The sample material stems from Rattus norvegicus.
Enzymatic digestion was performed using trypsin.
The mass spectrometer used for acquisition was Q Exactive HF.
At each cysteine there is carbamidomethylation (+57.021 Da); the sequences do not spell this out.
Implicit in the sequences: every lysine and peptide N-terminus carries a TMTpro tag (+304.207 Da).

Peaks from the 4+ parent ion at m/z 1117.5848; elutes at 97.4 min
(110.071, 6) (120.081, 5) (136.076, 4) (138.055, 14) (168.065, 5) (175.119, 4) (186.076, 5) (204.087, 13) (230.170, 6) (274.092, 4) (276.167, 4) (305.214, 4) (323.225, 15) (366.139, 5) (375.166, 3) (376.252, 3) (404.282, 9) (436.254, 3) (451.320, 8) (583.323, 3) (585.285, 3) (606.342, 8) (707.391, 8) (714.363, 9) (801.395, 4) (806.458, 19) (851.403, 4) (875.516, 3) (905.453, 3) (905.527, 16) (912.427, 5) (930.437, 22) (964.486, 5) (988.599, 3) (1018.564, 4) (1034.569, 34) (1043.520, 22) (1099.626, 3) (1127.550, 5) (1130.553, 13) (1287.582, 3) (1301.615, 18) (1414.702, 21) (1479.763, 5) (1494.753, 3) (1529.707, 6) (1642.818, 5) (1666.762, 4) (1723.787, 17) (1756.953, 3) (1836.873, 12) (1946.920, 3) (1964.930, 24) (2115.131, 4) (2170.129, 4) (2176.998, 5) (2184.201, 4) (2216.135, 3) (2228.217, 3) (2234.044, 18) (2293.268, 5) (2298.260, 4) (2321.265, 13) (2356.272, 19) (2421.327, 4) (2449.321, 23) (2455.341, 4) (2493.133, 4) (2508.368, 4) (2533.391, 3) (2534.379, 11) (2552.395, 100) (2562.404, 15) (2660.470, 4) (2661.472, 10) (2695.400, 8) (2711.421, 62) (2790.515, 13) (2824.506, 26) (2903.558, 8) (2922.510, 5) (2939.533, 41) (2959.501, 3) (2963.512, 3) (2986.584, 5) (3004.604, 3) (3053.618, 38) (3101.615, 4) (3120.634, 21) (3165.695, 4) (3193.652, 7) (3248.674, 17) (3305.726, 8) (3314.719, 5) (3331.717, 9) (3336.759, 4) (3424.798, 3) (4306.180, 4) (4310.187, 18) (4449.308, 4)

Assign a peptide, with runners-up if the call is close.
#1 MFMSELSGNIIDICPVGALTSKPYAFTARPWETR: very high, 99%

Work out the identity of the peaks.
2552.395 → y20
3053.618 → y24
930.437 → b5
1043.520 → b6
1414.702 → b10
2356.272 → y18
1301.615 → b9
1130.553 → b7
2534.379 → y20-H2O
714.363 → b3
2695.400 → y21-NH3
912.427 → b5-H2O
2922.510 → y23-H2O
120.081 → F immonium
1642.818 → b12
276.167 → y2
2455.341 → y19
136.076 → Y immonium
2115.131 → y15
801.395 → b4
175.119 → y1
305.214 → tag ion
2228.217 → y16
583.323 → b2
3424.798 → y28
1494.753 → y12
436.254 → b1

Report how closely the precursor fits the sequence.
From the calculated m/z, 1117.5844, an error of +0.3 ppm follows.

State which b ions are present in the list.
b1, b2, b3, b4, b5, b6, b7, b9, b10 and b12.

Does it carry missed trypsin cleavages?
There are none.

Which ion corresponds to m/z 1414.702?
The peak at m/z 1414.702 comes from b10, that is, the first 10 residues (MFMSELSGNI), charge 1+.